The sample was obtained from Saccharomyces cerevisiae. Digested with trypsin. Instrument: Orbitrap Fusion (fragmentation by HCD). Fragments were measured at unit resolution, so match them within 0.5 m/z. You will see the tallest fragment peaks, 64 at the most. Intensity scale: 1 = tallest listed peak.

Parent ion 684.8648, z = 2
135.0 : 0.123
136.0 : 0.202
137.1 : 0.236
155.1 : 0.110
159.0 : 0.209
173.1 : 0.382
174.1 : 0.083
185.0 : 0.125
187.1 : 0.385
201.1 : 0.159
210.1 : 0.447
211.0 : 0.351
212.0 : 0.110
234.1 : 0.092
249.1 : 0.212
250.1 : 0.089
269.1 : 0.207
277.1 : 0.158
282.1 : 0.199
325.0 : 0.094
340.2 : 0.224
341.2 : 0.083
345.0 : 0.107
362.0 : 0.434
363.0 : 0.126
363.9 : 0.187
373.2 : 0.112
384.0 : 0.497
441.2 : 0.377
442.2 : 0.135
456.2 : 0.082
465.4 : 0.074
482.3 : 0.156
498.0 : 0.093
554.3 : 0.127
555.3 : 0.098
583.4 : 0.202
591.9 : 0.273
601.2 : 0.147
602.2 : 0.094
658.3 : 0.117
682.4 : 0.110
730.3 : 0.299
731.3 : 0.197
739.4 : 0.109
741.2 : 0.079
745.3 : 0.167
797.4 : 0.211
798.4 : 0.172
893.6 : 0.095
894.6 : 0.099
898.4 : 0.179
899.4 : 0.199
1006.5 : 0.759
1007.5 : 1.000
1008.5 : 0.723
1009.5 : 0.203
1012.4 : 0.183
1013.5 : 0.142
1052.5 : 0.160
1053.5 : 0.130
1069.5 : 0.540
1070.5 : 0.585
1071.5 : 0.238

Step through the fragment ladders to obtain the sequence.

A neutral mass of 1367.715 Da follows from the precursor at m/z 684.8648 with charge 2+.

y ladder as read from the C-terminus, with water plus a proton (19.018) as the base:
y? 155.1: +136.1 = a stretch of undetermined residues
y? 269.1: +114.0 = N
y? 340.2: +71.1 = A
y? 441.2: +101.0 = T
y? 554.3: +113.1 = L/I
y? 682.4: +128.1 = K/Q
y? 797.4: +115.0 = D
y? 898.4: +101.0 = T
y? 1069.5: +171.1 = maybe G + N; order not shown
Taking the last y ion from MH+ leaves 299.2 = maybe L/I + W; order not shown

Result: [299.2 Da][171.1 Da]TD(K/Q)LTAN[136.1 Da], incomplete where a mass is shown. Leu and Ile weigh the same, so both are written L.

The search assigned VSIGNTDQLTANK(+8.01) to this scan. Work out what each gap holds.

Gap 299.2 -> VSI (299.185)
Gap 171.1 -> GN (171.064)
Gap 136.1 -> K(+8.01) (136.109)
Whole peptide: calculated 1367.714 Da, measured 1367.715.

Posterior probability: 99%
Fragment ions: 137.1 is y1-H2O; 155.1 is y1; 159.0 is a2; 187.1 is b2; 269.1 is y2; 282.1 is b3-H2O; 340.2 is y3; 441.2 is y4; 442.2 is y4 isotope; 554.3 is y5; 591.9 is y11^2+; 682.4 is y6; 797.4 is y7; 898.4 is y8; 1012.4 is y9 or b10-NH3; 1052.5 is y10-NH3; 1053.5 is y10-NH3 isotope; 1069.5 is y10